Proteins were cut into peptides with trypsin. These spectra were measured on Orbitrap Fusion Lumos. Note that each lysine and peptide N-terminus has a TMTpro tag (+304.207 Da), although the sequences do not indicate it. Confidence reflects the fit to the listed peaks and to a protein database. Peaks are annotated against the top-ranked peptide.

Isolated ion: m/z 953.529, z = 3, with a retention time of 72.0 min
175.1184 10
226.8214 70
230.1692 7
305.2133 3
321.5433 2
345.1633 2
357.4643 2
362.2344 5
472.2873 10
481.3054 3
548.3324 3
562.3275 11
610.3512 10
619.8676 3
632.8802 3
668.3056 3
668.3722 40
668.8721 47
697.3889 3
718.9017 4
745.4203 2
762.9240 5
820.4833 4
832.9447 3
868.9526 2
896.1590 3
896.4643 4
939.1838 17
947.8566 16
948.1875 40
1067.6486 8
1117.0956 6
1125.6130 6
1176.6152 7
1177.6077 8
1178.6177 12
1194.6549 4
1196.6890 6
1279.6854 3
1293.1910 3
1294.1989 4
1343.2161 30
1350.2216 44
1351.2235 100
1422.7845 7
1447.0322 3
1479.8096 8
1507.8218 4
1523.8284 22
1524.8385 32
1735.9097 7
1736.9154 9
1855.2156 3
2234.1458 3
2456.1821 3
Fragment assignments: 175.1184 = y1 +R; 472.2873 = y4 +PTV; 1067.6486 = y6 +YK; 1196.6890 = y7 +E; 1422.7845 = y9 +PE; 1523.8284 = y10 +T; 1735.9097 = y12 +PD; 362.2344 = b1 +G; 610.3512 = b3 +FT; 820.4833 = b5 +PL; 562.3275 = b7^2 +FR; 668.3722 = b9^2 +PD; 718.9017 = b10^2 +T; 896.4643 = b13^2 +PEE; 1293.1910 = b17^2; 481.3054 = a2; 947.8566 = precursor-17^3; 305.2133 = cleaved tag; 668.8721 = b9^2 isotope; 948.1875 = precursor-17^3 isotope; 1524.8385 = y10 isotope; 1736.9154 = y12 isotope
ID: GFTPLFRPDTPEEYKPTVR - 99%
Mods: only the fixed ones; Elemental formula: C120[13C]14H206N28[15N]4O36; Share of listed intensity explained: 44%; Backbone bonds with an ion: 11 of 18; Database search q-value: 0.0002; Neutral mass: 2857.565 Da; Residues whose order the peaks leave open: F2-T3, P4-L5, F6-R7, P8-D9, P11-E12, Y14-K15, P16-T17